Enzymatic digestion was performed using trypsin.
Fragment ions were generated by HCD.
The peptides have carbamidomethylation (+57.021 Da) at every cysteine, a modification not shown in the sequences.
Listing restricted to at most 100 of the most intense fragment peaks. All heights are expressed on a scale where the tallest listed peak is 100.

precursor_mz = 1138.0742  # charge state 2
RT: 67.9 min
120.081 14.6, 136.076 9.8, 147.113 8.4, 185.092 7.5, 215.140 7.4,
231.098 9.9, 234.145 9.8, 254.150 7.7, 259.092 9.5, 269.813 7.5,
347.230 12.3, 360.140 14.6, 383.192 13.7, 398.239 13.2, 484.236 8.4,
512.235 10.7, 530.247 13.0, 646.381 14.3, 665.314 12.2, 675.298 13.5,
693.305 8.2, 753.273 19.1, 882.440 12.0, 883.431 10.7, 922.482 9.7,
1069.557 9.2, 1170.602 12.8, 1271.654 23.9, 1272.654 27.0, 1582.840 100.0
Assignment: GLTEEYPTLTTFFEGEIISK
Reliability: 99%
Alternative assignments: none close
Mods: none | Elemental formula: C105H159N21O35 | Monoisotopic mass: 2274.1307 Da | Backbone bonds with an ion: 10 of 19 | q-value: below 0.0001 | Source protein: Glucose-induced degradation protein 4 homolog (GID4, Q8IVV7) | Protein positions: 163-182 | Protein's organism: Homo sapiens | Observed mass: 2274.134 Da | Residues the ladder does not order: G1-E5, P7-L9, F13-E14, G15-I17
Fragment matches: y14 at 1582.840 | y11 isotope at 1272.654 | y11 at 1271.654 | immonium F at 120.081 | TEE internal at 360.140 | y6 at 646.381 | b4-H2O at 383.192 | b6-H2O at 675.298 | b5 at 530.247 | y10 at 1170.602 | y3 at 347.230 | a6 at 665.314 | b5-H2O at 512.235 | TE internal at 231.098 | immonium Y at 136.076 | y2 at 234.145 | y8 at 922.482 | EE internal at 259.092 | y9 at 1069.557 | y1 at 147.113 | b6 at 693.305 | b3-H2O at 254.150 | LT internal at 215.140